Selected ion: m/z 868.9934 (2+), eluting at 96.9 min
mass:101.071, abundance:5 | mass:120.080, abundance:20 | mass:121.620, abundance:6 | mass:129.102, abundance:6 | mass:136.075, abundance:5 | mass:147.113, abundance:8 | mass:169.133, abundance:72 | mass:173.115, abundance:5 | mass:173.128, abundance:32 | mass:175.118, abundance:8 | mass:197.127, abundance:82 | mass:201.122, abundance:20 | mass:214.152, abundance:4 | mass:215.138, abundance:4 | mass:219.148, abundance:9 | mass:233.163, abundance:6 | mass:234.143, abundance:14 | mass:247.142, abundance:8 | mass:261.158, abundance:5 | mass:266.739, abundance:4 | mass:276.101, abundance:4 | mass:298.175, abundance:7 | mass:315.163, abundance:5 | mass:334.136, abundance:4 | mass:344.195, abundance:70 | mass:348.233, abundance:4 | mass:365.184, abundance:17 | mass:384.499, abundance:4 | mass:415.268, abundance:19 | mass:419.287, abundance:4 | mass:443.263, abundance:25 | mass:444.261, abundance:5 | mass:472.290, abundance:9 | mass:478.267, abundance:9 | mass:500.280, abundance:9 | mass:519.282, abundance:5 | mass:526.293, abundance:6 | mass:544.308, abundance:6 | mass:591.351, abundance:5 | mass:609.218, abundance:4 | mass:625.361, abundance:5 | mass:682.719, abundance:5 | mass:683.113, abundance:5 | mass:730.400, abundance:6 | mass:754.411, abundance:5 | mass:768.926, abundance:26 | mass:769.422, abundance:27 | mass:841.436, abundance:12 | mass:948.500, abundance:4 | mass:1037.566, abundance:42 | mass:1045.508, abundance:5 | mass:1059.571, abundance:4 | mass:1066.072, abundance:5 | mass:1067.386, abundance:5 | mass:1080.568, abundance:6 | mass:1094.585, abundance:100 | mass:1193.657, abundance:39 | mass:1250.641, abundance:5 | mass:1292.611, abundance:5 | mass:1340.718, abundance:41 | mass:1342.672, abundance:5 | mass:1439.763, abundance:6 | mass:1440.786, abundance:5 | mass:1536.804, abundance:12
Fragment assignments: 1094.585 y10+, 197.127 internal VP, 169.133 internal VP-CO, 344.195 internal PVF, 1037.566 y9+, 1340.718 y12+, 1193.657 y11+, 173.128 a2+, 769.422 y14++ isotope, 768.926 y14++, 443.263 internal VPVF, 120.080 imm F, 201.122 b2+, 365.184 y3+, 234.143 y2+, 841.436 y7+, 219.148 internal VF-CO, 478.267 y4+, 247.142 internal VF, 147.113 y1+, 298.175 b3+, 526.293 b5-H2O+, 129.102 y1-H2O+, 544.308 b5+, 136.075 imm Y, 754.411 y6+, 519.282 y9++, 625.361 b6-H2O+, 591.351 y5+
Peptide call: TVPVFVGPVSYLIMSK [0.90]
Modifications: none
Monoisotopic mass: 1735.9583 Da
Precursor mass error: +8.0 ppm
Intensity explained: 78%
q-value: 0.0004
Observed mass: 1735.972 Da
Order not fixed by the main ion series: T1-V2, P8-V9

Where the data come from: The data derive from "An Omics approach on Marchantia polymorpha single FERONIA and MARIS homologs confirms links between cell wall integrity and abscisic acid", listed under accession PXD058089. Organism of origin: Marchantia polymorpha. Experimental condition: run type: fraction series; material: thallus with rhizoids; pooled conditions: Tak-1, Tak-2, Mpfer-1, Mpmri-1; extract: strong cation exchange fractionation; fraction: SCX fraction 6. enzyme=trypsin. Spectra from Q Exactive Plus, fragmentation method HCD.